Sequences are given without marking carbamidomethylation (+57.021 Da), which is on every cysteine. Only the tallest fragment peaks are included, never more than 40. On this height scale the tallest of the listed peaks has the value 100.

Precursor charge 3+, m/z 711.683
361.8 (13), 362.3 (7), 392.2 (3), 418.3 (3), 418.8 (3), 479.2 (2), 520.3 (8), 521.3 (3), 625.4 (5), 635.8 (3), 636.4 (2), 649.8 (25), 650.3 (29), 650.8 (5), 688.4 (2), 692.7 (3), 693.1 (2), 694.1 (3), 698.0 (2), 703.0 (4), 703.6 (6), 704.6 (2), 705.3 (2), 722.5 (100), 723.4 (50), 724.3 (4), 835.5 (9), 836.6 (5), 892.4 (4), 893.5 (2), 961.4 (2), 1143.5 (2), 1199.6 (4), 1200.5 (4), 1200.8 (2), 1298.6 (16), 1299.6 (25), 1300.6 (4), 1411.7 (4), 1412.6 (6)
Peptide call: MPYWEGQSYGVIPPGINPK (prob. 90%)
Chemical formula: C100H145N23O27S
Theoretical neutral mass: 2132.0401 Da
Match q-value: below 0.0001
From protein: ferredoxin--NADP(+) reductase (AB1Y20_018307, A0AB34JQG2)
Protein positions: 108-126
Taxon: Prymnesium parvum
Observed mass: 2132.027 Da
Peaks accounted for:
361.8 13 y7 2+
362.3 7 ?
392.2 3 b3
418.3 3 y8 2+
418.8 3 ?
479.2 2 ?
520.3 8 ?
521.3 3 ?
625.4 5 y6
635.8 3 ?
636.4 2 ?
649.8 25 ?
650.3 29 b11 2+
650.8 5 ?
688.4 2 ?
692.7 3 ?
693.1 2 ?
694.1 3 ?
698.0 2 ?
703.0 4 ?
703.6 6 ?
704.6 2 ?
705.3 2 ?
722.5 100 y7
723.4 50 y7 13C
724.3 4 ?
835.5 9 y8
836.6 5 y8 13C
892.4 4 b7
893.5 2 b7 13C
961.4 2 b8-H2O
1143.5 2 ?
1199.6 4 b10
1200.5 4 ?
1200.8 2 ?
1298.6 16 b11
1299.6 25 ?
1300.6 4 ?
1411.7 4 b12
1412.6 6 ?

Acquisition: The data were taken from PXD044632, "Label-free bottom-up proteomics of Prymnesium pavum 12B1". Species of origin: Prymnesium parvum. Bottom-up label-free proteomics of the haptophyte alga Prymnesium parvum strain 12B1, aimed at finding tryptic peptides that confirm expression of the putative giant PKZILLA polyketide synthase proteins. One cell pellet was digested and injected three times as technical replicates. Sample conditions: strain: 12B1; material: lyophilized cell pellet; extract: tryptic peptides (urea/SDS lysate). Enzyme: trypsin. Instrument: Orbitrap Fusion; fragmentation: CID. Fragment m/z values are accurate only to about 0.5.